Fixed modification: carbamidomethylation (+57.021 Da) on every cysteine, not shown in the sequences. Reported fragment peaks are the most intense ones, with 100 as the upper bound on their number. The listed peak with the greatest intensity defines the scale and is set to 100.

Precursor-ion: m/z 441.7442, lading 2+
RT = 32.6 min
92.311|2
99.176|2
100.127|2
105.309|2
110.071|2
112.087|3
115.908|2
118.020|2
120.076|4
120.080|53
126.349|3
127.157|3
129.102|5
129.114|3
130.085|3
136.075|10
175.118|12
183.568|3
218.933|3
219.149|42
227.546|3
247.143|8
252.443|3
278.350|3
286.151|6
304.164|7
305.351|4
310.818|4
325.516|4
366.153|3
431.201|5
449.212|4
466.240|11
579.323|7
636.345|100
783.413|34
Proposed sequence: VFGLYQR, probability 0.99
Modified residues: none | Molecular formula: C42H63N11O10 | Precursor error: -2.4 ppm | Explained intensity: 81% | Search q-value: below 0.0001 | From protein: histidine kinase (Fjoh_4936, A5FA33)
Peak assignments: y5 636.345, imm F 120.080, a2 219.149, y6 783.413, y1 175.118, y3 466.240, imm Y 136.075, b2 247.143, b3 304.164, y4 579.323, b3-H2O 286.151, y3-NH3 449.212, imm R-NH3 112.087, imm R 129.114

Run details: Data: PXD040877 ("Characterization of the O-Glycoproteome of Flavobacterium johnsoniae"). Source species: Flavobacterium johnsoniae UW101. Sample conditions: strain: UW101; extract: SDS-PAGE gel bands, trypsin digest. Proteolysis was carried out with trypsin. Spectra from Orbitrap Fusion Lumos.